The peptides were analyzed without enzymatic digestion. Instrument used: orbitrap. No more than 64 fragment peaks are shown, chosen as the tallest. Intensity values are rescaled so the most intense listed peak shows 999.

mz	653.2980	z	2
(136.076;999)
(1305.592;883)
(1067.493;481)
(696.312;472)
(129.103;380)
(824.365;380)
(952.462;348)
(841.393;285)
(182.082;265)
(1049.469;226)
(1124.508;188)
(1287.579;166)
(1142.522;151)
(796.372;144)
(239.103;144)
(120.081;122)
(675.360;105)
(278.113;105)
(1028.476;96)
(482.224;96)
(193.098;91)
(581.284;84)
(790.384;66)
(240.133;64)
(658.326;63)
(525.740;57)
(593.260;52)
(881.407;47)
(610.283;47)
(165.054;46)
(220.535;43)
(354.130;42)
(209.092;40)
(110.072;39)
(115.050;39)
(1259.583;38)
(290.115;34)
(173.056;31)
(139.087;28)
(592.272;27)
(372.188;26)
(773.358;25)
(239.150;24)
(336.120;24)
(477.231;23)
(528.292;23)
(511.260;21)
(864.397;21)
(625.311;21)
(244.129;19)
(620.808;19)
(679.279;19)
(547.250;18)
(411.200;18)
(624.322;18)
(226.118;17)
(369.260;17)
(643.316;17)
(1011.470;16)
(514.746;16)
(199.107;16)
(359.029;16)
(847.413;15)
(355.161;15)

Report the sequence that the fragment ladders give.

Precursor record: m/z 653.2980 | charge 2+ | neutral mass 1304.581 Da.

Here is the y series, read from the C-terminus and starting from water plus a proton (19.018):
y1 182.082: +163.064 = Y
y2 239.103: +57.021 = G
y3 354.130: +115.027 = D
y4 482.224: +128.094 = K
y5 610.283: +128.059 = Q
y7 881.407: +271.124 = maybe D + R; order not shown
y8 1028.476: +147.069 = F
The gap from the last y ion to the whole peptide (MH+) is 277.11, which corresponds to maybe N + Y; order not shown

b fragments, read from the N-terminus, starting with one proton (1.007):
b ion 115.050: +114.043 = a gap consistent with N, or G + G
b ion 278.113: +163.063 = Y
b ion 581.284: +303.171 = maybe F + R; order not shown
b ion 696.312: +115.028 = D
b ion 824.365: +128.053 = Q
b ion 952.462: +128.097 = K
b ion 1067.493: +115.031 = D
b ion 1124.508: +57.015 = G
Last b ion to whole peptide (MH+, less water): 163.07 = Y

The complement of y 881.407 lies 156.10 from b 581.284: R

So far the sequence reads [114.043]YFRDQKDGY, with masses in place of the unread parts.

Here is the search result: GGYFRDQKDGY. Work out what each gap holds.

The gap of 114.043 is GG, calculated 114.043.
Peptide mass: 1304.579 Da (calculated).

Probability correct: 99%
Labelled peaks: b2 (115.050); imm F (120.081); imm Y (136.076); internal DG (173.056); y1 (182.082); y2 (239.103); internal KD (244.129); b3 (278.113); y3-H2O (336.120); y3 (354.130); internal DQK (372.188); y4 (482.224); y8^2 (514.746); b9-NH3^2 (525.740); internal RDQK (528.292); b5 (581.284); y5-H2O (592.272); y5-NH3 (593.260); y5 (610.283); b6-NH3 (679.279); b6 (696.312); a7 (796.372); b7 (824.365); y7-NH3 (864.397); y7 (881.407); b8 (952.462); y8 (1028.476); b9-H2O (1049.469); b9 (1067.493); b10 (1124.508); p (1305.592)